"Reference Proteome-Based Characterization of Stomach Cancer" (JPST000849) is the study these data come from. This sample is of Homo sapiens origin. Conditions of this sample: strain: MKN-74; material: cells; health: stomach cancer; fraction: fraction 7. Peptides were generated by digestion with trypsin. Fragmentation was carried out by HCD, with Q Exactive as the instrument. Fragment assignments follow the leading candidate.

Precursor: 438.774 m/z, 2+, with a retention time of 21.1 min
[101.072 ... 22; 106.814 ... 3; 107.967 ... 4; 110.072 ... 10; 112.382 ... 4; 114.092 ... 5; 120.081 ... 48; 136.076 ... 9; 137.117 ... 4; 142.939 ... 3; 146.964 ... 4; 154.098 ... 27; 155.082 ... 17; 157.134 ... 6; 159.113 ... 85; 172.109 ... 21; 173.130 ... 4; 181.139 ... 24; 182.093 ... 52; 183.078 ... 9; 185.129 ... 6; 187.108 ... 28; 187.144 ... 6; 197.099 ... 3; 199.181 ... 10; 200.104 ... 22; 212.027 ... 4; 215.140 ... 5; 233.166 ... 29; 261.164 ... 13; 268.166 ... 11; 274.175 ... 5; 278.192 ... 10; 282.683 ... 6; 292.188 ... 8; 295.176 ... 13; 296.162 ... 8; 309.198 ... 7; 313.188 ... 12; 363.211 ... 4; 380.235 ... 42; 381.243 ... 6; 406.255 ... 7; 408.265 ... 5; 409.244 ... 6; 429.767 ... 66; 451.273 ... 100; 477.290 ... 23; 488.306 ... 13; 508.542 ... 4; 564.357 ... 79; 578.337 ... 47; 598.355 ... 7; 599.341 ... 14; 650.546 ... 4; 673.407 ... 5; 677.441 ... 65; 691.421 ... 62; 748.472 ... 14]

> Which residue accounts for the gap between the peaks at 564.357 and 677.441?
A difference of 113.084 is observed; it matches leucine or isoleucine (L/I), residue mass 113.084.

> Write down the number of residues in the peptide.
A total of 8 residues.

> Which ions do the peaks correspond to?
181.139 = y1 +R[+6.0201] | 309.198 = y2 +Q | 380.235 = y3 +A | 451.273 = y4 +A | 564.357 = y5 +L | 282.683 = y5(2+) | 677.441 = y6 +I | 748.472 = y7 +A | 200.104 = b2 +QA | 313.188 = b3 +I | 363.211 = y3-17 | 182.093 = b2-18 | 183.078 = b2-17 | 295.176 = b3-18 | 296.162 = b3-17 | 408.265 = b4-18 | 409.244 = b4-17 | 101.072 = a1 | 172.109 = a2 | 429.767 = p-18(2+) | 157.134 = internal AI-28 | 185.129 = internal AI

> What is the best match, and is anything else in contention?
* QAILAAQR[+6.0201], 99%

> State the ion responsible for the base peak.
Ion y4 is the peak at m/z 451.273: the last 4 residues (AAQR), charge 1+.

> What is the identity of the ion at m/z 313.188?
Assignment for m/z 313.188: b3, i.e. the first 3 residues (QAI), charge 1+.